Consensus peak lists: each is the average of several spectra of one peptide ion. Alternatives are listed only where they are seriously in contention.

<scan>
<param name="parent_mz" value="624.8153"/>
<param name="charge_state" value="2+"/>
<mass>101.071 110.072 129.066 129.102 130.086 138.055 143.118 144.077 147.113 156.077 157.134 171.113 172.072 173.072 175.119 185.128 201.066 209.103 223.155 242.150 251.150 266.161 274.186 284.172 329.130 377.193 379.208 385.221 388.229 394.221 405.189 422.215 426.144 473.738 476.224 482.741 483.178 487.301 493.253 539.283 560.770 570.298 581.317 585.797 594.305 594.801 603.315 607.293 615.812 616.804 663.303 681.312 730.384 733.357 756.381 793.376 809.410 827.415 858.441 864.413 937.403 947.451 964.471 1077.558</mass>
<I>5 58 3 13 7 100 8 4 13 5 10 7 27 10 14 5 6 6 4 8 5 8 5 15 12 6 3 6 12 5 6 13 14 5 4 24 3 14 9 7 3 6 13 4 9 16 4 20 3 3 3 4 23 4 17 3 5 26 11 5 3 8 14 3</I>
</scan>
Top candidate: (carb)-QLHAWNATHK
Confidence in the match: 0.99
PTMs: carbamylation on the N-terminus; Elemental formula: C55H81N19O15; Share of listed intensity explained: 48%; Bonds covered: 9 of 9; Protein match: Methylglyoxal reductase DkgA (dkgA, Q46857); Location: 171-180
Fragment assignments:
m/z 101.071: Q immonium
m/z 110.072: H immonium
m/z 129.102: y1-H2O
m/z 130.086: y1-NH3
m/z 144.077: a1
m/z 147.113: y1
m/z 172.072: b1
m/z 209.103: HA internal
m/z 223.155: LH-CO internal
m/z 251.150: LH internal
m/z 266.161: y2-H2O
m/z 284.172: y2
m/z 385.221: y3
m/z 394.221: a3
m/z 405.189: b3-NH3
m/z 422.215: b3
m/z 473.738: y8-H2O++
m/z 476.224: b4-NH3
m/z 482.741: y8++
m/z 493.253: b4
m/z 539.283: y9++
m/z 570.298: y5
m/z 615.812: prec-H2O++
m/z 756.381: y6
m/z 793.376: b6
m/z 809.410: y7-H2O
m/z 827.415: y7
m/z 864.413: b7
m/z 947.451: b8-H2O
m/z 964.471: y8
m/z 1077.558: y9

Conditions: Species sampled: Escherichia coli. Frag. method: HCD.